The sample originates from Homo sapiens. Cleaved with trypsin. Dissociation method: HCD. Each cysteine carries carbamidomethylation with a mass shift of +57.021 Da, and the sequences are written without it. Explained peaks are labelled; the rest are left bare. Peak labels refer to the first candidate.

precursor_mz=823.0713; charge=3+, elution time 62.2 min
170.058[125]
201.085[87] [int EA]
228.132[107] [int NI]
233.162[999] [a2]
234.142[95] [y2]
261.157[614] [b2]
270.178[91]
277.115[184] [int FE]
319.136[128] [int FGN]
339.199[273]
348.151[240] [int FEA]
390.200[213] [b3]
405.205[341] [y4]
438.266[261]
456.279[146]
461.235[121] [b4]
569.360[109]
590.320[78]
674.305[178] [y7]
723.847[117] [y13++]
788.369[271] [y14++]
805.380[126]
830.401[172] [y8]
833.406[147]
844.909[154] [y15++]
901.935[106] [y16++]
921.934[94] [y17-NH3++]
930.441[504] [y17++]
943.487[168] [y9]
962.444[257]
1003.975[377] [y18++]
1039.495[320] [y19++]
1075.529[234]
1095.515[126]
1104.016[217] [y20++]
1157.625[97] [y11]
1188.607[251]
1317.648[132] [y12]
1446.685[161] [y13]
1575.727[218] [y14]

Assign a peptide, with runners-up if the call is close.
  LFEAFGNIEECTILRGPDGNSK (confidence 99%)

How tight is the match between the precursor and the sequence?
The computed m/z is 823.0689; the error is therefore +2.9 ppm.

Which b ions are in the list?
b2, b3 and b4.

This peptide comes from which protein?
CUGBP Elav-like family member 4 (CELF4, Q9BZC1), residues 171 to 192.

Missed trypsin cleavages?
Missed cleavages: 1; C-terminal to R15.